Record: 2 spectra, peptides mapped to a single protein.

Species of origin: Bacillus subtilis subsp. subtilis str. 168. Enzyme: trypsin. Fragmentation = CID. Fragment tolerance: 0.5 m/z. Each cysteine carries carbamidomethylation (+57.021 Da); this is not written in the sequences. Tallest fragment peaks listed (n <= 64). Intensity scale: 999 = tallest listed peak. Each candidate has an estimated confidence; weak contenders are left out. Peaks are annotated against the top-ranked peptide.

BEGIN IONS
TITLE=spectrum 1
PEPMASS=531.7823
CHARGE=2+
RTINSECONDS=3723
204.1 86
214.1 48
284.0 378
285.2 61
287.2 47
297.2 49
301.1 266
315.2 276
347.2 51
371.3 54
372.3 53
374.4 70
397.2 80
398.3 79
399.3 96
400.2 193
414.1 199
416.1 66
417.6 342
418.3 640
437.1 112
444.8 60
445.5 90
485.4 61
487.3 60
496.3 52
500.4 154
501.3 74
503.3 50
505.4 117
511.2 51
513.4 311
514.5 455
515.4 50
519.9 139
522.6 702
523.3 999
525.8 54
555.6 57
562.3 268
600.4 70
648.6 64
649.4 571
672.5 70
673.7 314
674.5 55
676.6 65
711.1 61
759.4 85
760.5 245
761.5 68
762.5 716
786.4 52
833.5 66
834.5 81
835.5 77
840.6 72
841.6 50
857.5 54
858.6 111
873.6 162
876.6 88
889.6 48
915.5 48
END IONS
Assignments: y3 (347.2), y4 (418.3), y5 (505.4), y6 (562.3), y7 (649.4), y8 (762.5), y9 (876.6), b2 (301.1), b4 (501.3), y4-H2O (400.2), y5-H2O (487.3), y9-H2O (858.6), b3-NH3 (397.2), b8-NH3 (786.4), precursor-H2O²⁺ (522.6)
ID: WNLSGSASLK (99%)

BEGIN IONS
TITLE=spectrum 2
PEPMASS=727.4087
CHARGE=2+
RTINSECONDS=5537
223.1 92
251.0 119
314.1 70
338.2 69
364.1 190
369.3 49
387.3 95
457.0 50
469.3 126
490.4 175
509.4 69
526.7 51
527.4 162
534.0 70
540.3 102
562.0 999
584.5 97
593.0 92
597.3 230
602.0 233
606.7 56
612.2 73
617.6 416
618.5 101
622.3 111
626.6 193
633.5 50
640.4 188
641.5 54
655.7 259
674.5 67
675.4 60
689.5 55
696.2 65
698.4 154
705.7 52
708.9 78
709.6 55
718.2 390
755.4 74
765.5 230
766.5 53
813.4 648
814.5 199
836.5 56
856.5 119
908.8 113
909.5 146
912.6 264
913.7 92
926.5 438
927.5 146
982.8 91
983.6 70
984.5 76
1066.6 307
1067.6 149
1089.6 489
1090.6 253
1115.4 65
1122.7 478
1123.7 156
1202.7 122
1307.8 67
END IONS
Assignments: y4 (490.4), y6 (765.5), y7 (912.6), y7²⁺ (457.0), y9 (1122.7), y9²⁺ (562.0), y10²⁺ (626.6), b6 (689.5), b7 (836.5), b11 (1307.8), y10-H2O²⁺ (617.6), b3-H2O (314.1), precursor-H2O²⁺ (718.2), y6 isotope (766.5), y7 isotope (913.7), y9 isotope (1123.7)
ID: TTEPLFFKPVFK (99%)

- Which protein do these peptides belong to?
  Mannose-6-phosphate isomerase ManA (manA, O31646).

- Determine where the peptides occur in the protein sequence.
  TTEPLFFKPVFK (2-13), WNLSGSASLK (252-261).

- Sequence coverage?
  Sequence coverage is 7% (22 of 315 residues).